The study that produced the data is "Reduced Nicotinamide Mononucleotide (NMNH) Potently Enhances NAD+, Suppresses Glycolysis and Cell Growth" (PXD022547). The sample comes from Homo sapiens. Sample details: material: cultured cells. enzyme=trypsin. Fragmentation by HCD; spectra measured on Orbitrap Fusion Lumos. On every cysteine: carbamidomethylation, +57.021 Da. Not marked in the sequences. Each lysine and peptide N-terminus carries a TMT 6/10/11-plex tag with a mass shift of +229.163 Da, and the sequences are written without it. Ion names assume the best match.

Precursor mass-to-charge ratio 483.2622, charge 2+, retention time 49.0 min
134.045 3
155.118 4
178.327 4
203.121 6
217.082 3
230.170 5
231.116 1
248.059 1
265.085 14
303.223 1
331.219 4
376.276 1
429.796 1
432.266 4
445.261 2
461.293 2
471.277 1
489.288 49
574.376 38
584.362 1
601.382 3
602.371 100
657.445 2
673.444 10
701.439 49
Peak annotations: 134.045 [y1], 203.121 [internal VM-CO], 230.170 [intact tag], 231.116 [internal VM], 265.085 [y2], 303.223 [a1], 331.219 [b1], 432.266 [b2], 461.293 [a3], 471.277 [b3-H2O], 489.288 [b3], 574.376 [a4], 584.362 [b4-H2O], 602.371 [b4], 673.444 [a5], 701.439 [b5]
Rank 1: TTGIVMD
How sure: 0.99
Precursor mass error: -0.4 ppm
Backbone bonds with an ion: 6 of 6
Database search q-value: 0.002